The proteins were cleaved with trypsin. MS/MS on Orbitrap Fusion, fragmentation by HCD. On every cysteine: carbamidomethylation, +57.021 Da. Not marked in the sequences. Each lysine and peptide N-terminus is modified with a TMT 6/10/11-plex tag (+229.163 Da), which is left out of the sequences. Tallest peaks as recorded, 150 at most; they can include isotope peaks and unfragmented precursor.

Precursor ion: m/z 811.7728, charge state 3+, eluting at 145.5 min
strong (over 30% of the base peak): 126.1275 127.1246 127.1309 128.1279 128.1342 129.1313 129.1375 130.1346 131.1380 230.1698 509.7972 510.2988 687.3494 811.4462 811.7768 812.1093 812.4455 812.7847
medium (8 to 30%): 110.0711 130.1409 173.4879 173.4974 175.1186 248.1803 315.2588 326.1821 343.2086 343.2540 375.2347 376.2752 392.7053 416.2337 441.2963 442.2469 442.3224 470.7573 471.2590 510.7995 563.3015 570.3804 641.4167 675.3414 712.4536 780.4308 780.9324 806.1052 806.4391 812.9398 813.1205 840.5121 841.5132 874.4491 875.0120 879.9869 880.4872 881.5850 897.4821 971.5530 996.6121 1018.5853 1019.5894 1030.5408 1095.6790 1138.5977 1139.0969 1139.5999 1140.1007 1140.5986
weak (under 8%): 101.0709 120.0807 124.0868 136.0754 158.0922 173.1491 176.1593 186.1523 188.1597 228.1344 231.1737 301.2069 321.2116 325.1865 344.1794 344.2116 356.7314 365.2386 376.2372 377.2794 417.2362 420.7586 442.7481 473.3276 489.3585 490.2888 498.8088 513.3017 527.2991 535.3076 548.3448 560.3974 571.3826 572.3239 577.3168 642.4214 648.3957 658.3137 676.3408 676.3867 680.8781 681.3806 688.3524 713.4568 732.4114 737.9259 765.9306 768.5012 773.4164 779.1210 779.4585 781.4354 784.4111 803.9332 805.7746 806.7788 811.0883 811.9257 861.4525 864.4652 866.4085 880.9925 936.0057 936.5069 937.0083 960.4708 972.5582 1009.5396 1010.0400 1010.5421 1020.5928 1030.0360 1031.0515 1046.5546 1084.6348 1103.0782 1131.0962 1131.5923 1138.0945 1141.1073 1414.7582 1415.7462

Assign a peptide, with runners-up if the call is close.
ADFPVDKELGLDQGDLSR (confidence 0.99)

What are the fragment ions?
[(101.0709, "Q immonium"), (120.0807, "F immonium"), (126.1275, "tag reporter"), (127.1246, "tag reporter"), (127.1309, "tag reporter"), (128.1279, "tag reporter"), (128.1342, "tag reporter"), (129.1313, "tag reporter"), (129.1375, "tag reporter"), (130.1346, "tag reporter"), (130.1409, "tag reporter"), (131.1380, "tag reporter"), (158.0922, "y1-NH3"), (175.1186, "y1"), (230.1698, "cleaved tag"), (231.1737, "cleaved tag isotope"), (301.2069, "b1"), (375.2347, "y3"), (376.2372, "y3 isotope"), (416.2337, "b2"), (417.2362, "b2 isotope"), (535.3076, "a3"), (563.3015, "b3"), (658.3137, "y6-NH3"), (675.3414, "y6"), (676.3408, "y6 isotope"), (680.8781, "b8²⁺"), (681.3806, "b8²⁺ isotope"), (765.9306, "b10²⁺"), (780.4308, "y12²⁺"), (780.9324, "y12²⁺ isotope"), (781.4354, "y12²⁺ 2nd isotope"), (805.7746, "precursor-H2O³⁺"), (806.1052, "precursor-H2O³⁺ isotope"), (806.4391, "precursor-H2O³⁺ 2nd isotope"), (806.7788, "precursor-H2O³⁺ 3rd isotope"), (874.4491, "b6"), (879.9869, "b12²⁺"), (880.4872, "b12²⁺ isotope"), (880.9925, "b12²⁺ 2nd isotope"), (936.0057, "y15²⁺"), (936.5069, "y15²⁺ isotope"), (937.0083, "y15²⁺ 2nd isotope"), (960.4708, "y9"), (1009.5396, "y16²⁺"), (1010.0400, "y16²⁺ isotope"), (1010.5421, "y16²⁺ 2nd isotope"), (1030.0360, "b15²⁺"), (1030.5408, "b15²⁺ isotope"), (1031.0515, "b15²⁺ 2nd isotope")]

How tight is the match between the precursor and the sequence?
Calc. m/z 811.7724, error +0.5 ppm.

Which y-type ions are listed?
y1, y3, y6, y9, y12, y15 and y16.

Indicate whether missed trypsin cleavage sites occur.
Cleavage was missed after K7, for a total of 1.